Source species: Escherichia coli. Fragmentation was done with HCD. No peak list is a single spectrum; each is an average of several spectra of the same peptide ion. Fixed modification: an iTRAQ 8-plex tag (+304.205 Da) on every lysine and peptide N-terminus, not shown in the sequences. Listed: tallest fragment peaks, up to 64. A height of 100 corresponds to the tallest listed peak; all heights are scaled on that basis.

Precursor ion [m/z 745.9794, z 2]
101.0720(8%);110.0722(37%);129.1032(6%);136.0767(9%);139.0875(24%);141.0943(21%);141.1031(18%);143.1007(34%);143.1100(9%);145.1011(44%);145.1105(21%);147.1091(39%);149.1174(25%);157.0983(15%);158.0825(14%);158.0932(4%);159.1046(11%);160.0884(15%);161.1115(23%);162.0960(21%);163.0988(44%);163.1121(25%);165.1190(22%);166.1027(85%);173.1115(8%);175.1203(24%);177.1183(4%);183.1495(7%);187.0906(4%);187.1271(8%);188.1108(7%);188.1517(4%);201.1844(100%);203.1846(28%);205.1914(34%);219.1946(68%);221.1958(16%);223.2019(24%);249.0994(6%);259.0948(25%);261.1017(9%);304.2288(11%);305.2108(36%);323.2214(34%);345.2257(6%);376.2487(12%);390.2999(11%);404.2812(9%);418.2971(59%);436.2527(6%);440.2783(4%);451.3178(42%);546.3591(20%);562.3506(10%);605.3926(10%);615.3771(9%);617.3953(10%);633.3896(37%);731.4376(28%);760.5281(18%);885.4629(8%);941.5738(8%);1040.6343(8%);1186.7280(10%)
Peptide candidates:
#1 IQANPLVK - 99%
Explained intensity: 18%; Bonds covered: 6 of 7; Species: Escherichia coli; Order taken from the database: P5-L6
Peak labels: imm. Q = 101.0720; tag ion = 305.2108; a1 = 390.2999; b1 = 418.2971; y1 = 451.3178; b2 = 546.3591; b3 = 617.3953; b4 = 731.4376; y4 = 760.5281; b6 = 941.5738; b7 = 1040.6343